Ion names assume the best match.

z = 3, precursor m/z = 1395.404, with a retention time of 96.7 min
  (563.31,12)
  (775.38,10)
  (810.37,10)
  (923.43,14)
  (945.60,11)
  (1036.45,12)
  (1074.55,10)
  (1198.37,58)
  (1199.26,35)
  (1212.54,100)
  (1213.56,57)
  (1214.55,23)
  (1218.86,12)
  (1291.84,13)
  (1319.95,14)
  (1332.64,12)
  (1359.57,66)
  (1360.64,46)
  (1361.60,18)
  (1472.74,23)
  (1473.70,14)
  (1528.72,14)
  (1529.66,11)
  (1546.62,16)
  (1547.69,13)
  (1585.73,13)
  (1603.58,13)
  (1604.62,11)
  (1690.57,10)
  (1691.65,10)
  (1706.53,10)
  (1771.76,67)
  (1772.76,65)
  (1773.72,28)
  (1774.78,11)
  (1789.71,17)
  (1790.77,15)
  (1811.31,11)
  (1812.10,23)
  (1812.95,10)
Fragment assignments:
- b_3, 563.31
- b_5, 775.38
- b_7, 945.60
- b_18++, 1036.45
- b_8, 1074.55
- y_21++, 1198.37
- y_10, 1212.54
- y_10 isotope, 1213.56
- y_24++, 1319.95
- b_10, 1332.64
- y_11, 1359.57
- y_11 isotope, 1360.64
- y_12, 1472.74
- y_12 isotope, 1473.70
- b_12-H2O, 1528.72
- b_12-H2O isotope, 1529.66
- b_12, 1546.62
- b_12 isotope, 1547.69
- y_13, 1585.73
- b_13, 1603.58
- b_13 isotope, 1604.62
- b_14, 1690.57
- b_14 isotope, 1691.65
- b_15-H2O, 1771.76
- b_15-H2O isotope, 1772.76
- b_15, 1789.71
- b_15 isotope, 1790.77
- y_33++, 1811.31
- y_15, 1812.10
- y_15 isotope, 1812.95
Peptide matches:
1. (+229.16)-FADVLGLEEETLGSVPSPAC(+57.02)ALLLLFPLTAQHENFR (90%)
Mods: a TMT 6/10/11-plex tag on the N-terminus and carbamidomethylation on C20
Formula: C188[13C]4H300N45[15N]O56S
Share of listed intensity explained: 82%
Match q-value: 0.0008
Protein match: Ubiquitin carboxyl-terminal hydrolase isozyme L1 (Uchl1, Q9R0P9)
Species: Mus musculus

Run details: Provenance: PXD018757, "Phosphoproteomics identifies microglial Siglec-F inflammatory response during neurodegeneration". The sample under study is from Mus musculus. The enzyme used for digestion was trypsin. Fragmentation was carried out by CID. Low-resolution MS/MS; allow 0.5 m/z on fragment masses.